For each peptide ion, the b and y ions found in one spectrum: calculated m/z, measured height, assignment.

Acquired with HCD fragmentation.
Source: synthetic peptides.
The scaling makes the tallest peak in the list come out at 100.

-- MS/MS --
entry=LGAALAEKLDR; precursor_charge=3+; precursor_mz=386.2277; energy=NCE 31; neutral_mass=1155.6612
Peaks
731.405 : 100 = y6
522.296 : 70 = y10++
660.367 : 47 = y5
422.748 : 46 = y7++
175.119 : 43 = y1
458.267 : 43 = y8++
531.325 : 37 = y4
366.206 : 29 = y6++
844.489 : 26 = y7
403.230 : 23 = y3
493.785 : 21 = y9++
171.113 : 18 = b2
313.187 : 12 = b4
915.526 : 11 = y8
290.146 : 8 = y2
242.150 : 4 = b3
330.687 : 4 = y5++
266.166 : 3 = y4++
377.727 : 2 = b8++
491.782 : 2 = b10++

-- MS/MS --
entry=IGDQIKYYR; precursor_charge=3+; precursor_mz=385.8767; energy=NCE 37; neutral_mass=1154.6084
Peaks
629.341 : 100 = y4
501.246 : 77 = y3
175.119 : 45 = y1
742.425 : 36 = y5
338.182 : 30 = y2
870.483 : 6 = y6
315.174 : 5 = y4++
171.113 : 2 = b2
493.259 : 2 = y7++
521.769 : 2 = y8++
414.198 : 1 = b4

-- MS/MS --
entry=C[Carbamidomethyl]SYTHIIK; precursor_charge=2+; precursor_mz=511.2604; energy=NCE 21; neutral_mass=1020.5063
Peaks
774.451 : 100 = y6
875.408 : 77 = b7
147.113 : 58 = y1
248.070 : 57 = b2
762.324 : 52 = b6
611.388 : 43 = y5
260.197 : 38 = y2
861.483 : 32 = y7
649.240 : 23 = b5
510.340 : 22 = y4
373.281 : 19 = y3
381.666 : 14 = b6++
411.133 : 11 = b3
387.729 : 8 = y6++
431.245 : 6 = y7++
438.208 : 4 = b7++

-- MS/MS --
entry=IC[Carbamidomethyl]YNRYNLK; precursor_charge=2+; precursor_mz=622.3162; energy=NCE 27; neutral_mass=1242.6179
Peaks
565.774 : 100 = y8++
970.510 : 82 = y7
1097.520 : 61 = b8
274.122 : 57 = b2
984.436 : 54 = b7
147.113 : 52 = y1
1130.541 : 32 = y8
492.721 : 29 = b7++
260.197 : 25 = y2
807.447 : 19 = y6
549.263 : 13 = b8++
870.393 : 12 = b6
537.303 : 11 = y4
707.329 : 10 = b5
485.759 : 6 = y7++
435.700 : 5 = b6++

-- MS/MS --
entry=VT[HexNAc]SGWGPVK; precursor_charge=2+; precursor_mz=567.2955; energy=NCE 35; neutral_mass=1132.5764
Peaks
400.255 : 100 = y4
343.234 : 57 = y3
730.388 : 49 = y7
147.113 : 28 = y1
586.335 : 25 = y5
643.356 : 22 = y6
246.181 : 3 = y2

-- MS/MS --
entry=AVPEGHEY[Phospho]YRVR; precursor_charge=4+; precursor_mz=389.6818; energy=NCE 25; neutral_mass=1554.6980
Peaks
462.538 : 100 = y10+++
580.256 : 33 = y8++
644.777 : 25 = y9++
171.113 : 11 = b2
297.180 : 7 = y4++
418.694 : 5 = y5++
551.745 : 4 = y7++
593.352 : 4 = y4
175.119 : 3 = y1
430.187 : 3 = y9+++
483.216 : 3 = y6++
387.173 : 2 = y8+++
836.381 : 2 = y5
965.424 : 1 = y6

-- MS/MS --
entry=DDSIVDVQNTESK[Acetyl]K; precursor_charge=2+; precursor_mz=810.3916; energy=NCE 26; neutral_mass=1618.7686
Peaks
1090.537 : 100 = y9
1189.606 : 88 = y10
318.093 : 46 = b3
876.442 : 45 = y7
431.177 : 36 = b4
975.511 : 29 = y8
748.384 : 28 = y6
404.250 : 17 = y3
530.246 : 13 = b5
645.273 : 12 = b6
231.061 : 10 = b2
634.341 : 10 = y5
533.293 : 9 = y4
317.218 : 7 = y2
744.341 : 7 = b7
147.113 : 6 = y1
595.307 : 6 = y10++
651.849 : 3 = y11++
1302.690 : 3 = y11
695.365 : 1 = y12++
1389.722 : 1 = y12

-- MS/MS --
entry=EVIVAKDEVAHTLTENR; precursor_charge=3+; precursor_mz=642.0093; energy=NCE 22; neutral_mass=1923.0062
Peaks
742.379 : 100 = y13++
791.913 : 100 = y14++
848.455 : 91 = y15++
229.118 : 55 = b2
289.162 : 55 = y2
733.384 : 55 = y6
342.202 : 45 = b3
646.846 : 45 = b12++
585.299 : 36 = y10++
596.322 : 36 = b11++
632.336 : 36 = y5
706.860 : 36 = y12++
435.725 : 27 = y7++
519.252 : 27 = y4
818.433 : 27 = b15++
175.119 : 18 = y1
441.271 : 18 = b4
471.244 : 18 = y8++
870.443 : 18 = y7
1054.578 : 18 = b10
755.430 : 9 = b7

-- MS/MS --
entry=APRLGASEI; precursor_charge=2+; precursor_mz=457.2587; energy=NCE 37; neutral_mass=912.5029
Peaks
132.102 : 100 = y1
782.416 : 72 = b8
653.373 : 68 = b7
566.341 : 55 = b6
495.304 : 37 = b5
325.198 : 25 = b3
842.473 : 9 = y8
438.282 : 6 = b4
745.420 : 6 = y7
169.097 : 5 = b2
248.156 : 3 = b5++
327.190 : 2 = b7++